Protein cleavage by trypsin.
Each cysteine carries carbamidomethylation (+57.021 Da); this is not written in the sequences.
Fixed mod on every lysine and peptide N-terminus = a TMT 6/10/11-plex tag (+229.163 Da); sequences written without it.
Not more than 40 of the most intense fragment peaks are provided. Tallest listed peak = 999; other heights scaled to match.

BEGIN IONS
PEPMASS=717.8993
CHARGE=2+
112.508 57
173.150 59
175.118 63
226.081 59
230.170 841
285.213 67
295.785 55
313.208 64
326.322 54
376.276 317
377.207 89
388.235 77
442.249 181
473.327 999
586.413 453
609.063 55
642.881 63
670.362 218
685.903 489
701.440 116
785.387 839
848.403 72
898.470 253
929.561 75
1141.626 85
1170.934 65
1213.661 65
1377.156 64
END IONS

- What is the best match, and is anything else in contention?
  * M(+15.99)ELDDLPK (almost certain, 99%)

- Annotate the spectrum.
  intact tag 230.170
y_1 376.276
b_1 377.207
b_2-CH4SO 442.249
y_2 473.327
y_3 586.413
b_4-CH4SO 670.362
p-CH4SO++ 685.903
y_4 701.440
b_5-CH4SO 785.387
b_6-CH4SO 898.470
y_6 929.561

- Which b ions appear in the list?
  b1.

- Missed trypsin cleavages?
  Missed sites: 0.